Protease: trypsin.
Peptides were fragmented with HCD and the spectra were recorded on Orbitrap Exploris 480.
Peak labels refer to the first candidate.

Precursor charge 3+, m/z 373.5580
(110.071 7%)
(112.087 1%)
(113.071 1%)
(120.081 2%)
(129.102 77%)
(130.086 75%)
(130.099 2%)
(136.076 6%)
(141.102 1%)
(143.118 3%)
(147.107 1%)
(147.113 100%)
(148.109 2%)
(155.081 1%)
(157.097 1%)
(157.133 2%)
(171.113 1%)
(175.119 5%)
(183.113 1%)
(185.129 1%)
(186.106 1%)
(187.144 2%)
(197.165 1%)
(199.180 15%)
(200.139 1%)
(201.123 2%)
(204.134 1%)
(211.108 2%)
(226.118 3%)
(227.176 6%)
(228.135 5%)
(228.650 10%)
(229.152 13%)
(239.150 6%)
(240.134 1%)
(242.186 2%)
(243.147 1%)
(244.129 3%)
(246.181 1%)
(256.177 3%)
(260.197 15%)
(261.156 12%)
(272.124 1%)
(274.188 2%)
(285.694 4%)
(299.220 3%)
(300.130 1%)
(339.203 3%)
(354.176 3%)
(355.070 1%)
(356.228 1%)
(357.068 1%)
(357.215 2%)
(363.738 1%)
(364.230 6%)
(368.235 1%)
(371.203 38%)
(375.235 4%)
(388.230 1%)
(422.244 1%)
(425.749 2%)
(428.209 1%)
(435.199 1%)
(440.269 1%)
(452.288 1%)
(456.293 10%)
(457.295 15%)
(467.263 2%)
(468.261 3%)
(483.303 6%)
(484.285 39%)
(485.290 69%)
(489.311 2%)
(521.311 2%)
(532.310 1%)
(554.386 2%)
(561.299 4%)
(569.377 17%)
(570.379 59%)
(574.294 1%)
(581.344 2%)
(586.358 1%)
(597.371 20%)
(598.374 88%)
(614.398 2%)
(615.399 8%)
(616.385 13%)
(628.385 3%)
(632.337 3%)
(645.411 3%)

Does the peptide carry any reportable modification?
Yep: oxidation on M8.

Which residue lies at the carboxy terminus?
Lysine, symbol K.

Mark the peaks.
{"129.102": "y1-H2O", "130.086": "y1-NH3", "141.102": "b3-H2O²⁺", "147.113": "y1", "228.135": "int. LGG", "242.186": "b2", "261.156": "y4²⁺", "339.203": "b4-NH3", "356.228": "b4", "422.244": "y3", "452.288": "b5-NH3", "521.311": "y4", "586.358": "y5-CH4SO", "632.337": "y5-H2O"}

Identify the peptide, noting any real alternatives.
KLGGLEVM[Oxidation]KK
Posterior probability: 90%
Next best: none close

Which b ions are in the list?
b2 and b4.

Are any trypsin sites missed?
After K1 and K9; 2 in total.